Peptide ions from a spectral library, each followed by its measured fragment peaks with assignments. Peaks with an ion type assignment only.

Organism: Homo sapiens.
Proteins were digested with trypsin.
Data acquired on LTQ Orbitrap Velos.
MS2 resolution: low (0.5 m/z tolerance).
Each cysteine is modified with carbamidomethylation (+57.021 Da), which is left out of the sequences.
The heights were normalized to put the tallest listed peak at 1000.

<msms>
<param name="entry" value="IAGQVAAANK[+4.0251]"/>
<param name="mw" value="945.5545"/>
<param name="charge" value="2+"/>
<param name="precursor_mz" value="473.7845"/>
<mass>157.08 185.09 242.19 248.09 265.15 319.18 336.19 370.15 407.24 441.23 452.26 461.31 523.23 540.22 541.34 560.31 577.32 578.31 594.32 611.33 612.35 665.34 682.36 683.45 705.41 706.38 745.37 746.37 762.40 763.39 796.38 833.44 834.44</mass>
<y>104 257 35 26 89 22 114 210 192 119 174 64 43 115 28 24 440 86 39 79 22 22 65 25 70 20 48 18 1000 305 52 209 83</y>
<ion>"a2" "b2" "b3" "y2-NH3" "y2" "y3-NH3" "y3" "b4" "y4" "a5" "b5-NH3" "y5-NH3" "b6-NH3" "b6" "b6 isotope" "y6-NH3" "y6" "y6 isotope" "b7-NH3" "b7" "b7 isotope" "b8-NH3" "b8" "b8 isotope" "y7" "y7 isotope" "y8-NH3" "y8-NH3 isotope" "y8" "y8 isotope" "b9" "y9" "y9 isotope"</ion>
</msms>
Chance of being right: 0.99

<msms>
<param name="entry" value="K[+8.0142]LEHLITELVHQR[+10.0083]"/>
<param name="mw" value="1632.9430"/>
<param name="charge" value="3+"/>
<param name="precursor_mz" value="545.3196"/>
<mass>185.14 232.12 250.26 275.18 295.20 313.16 331.78 446.88 450.25 628.57 661.20 693.01 725.54 749.52 791.41 892.43 893.48 972.51 1005.54 1006.51 1085.57 1086.58 1118.69 1184.63</mass>
<y>76 42 56 84 38 148 125 240 557 552 310 622 191 1000 137 279 122 72 70 25 41 31 21 42</y>
<ion>"y1" "b2-H2O" "b2" "y4 2+" "y2-H2O" "y2" "y5 2+" "y7 2+" "y3" "y10 2+" "b11 2+" "y11 2+" "b12 2+" "y12 2+" "y6" "y7" "y7 isotope" "b8" "y8" "y8 isotope" "b9" "b9 isotope" "y9" "b10"</ion>
</msms>
Chance of being right: 0.99

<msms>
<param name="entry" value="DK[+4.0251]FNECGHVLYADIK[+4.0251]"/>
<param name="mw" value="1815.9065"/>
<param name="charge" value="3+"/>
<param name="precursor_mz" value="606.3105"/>
<mass>230.08 264.17 496.56 568.02 684.44 726.42 768.49 777.41 785.45</mass>
<y>22 115 50 123 52 63 127 1000 266</y>
<ion>"b2-H2O" "y2" "b8 2+" "y14 3+" "b11 2+" "y6" "b13-H2O 2+" "b13 2+" "y13 2+"</ion>
</msms>
Chance of being right: 0.99

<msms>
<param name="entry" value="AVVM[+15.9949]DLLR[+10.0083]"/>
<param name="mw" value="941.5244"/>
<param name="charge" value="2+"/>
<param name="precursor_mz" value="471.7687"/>
<mass>143.17 171.10 185.10 270.15 298.21 386.75 411.36 417.21 436.28 462.80 526.31 527.36 645.24 646.31 673.35 674.34 758.39 759.41 772.41 773.40</mass>
<y>46 89 44 48 63 1000 29 61 65 86 105 17 55 12 254 48 83 24 459 95</y>
<ion>"a2" "b2" "y1" "b3" "y2" "y6 2+" "y3" "b4" "y7 2+" "prec-H2O 2+" "y4" "y4 isotope" "b6" "b6 isotope" "y5" "y5 isotope" "b7" "b7 isotope" "y6" "y6 isotope"</ion>
</msms>
Chance of being right: 0.99

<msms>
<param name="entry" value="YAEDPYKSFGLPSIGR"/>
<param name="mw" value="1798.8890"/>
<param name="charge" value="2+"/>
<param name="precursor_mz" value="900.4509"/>
<mass>327.22 345.18 479.15 512.27 529.28 530.25 531.44 661.50 699.37 700.43 719.01 739.32 846.48 933.43 934.45 954.29 1061.50 1062.54 1224.54 1225.59 1271.49 1272.46 1321.59 1322.58 1436.59 1455.60 1565.59 1566.64 1568.58 1569.62</mass>
<y>40 36 105 61 463 119 134 1000 325 159 353 150 315 716 336 76 226 161 133 114 177 128 401 275 110 20 73 50 31 23</y>
<ion>"y3-H2O" "y3" "b4" "y5-NH3" "y5" "y5 isotope" "y10 2+" "y12 2+" "y7" "y7 isotope" "y13 2+" "b6" "y8" "y9" "y9 isotope" "b8" "y10" "y10 isotope" "y11" "y11 isotope" "b11" "b11 isotope" "y12" "y12 isotope" "y13" "b13" "y14" "y14 isotope" "b14" "b14 isotope"</ion>
</msms>
Chance of being right: 0.99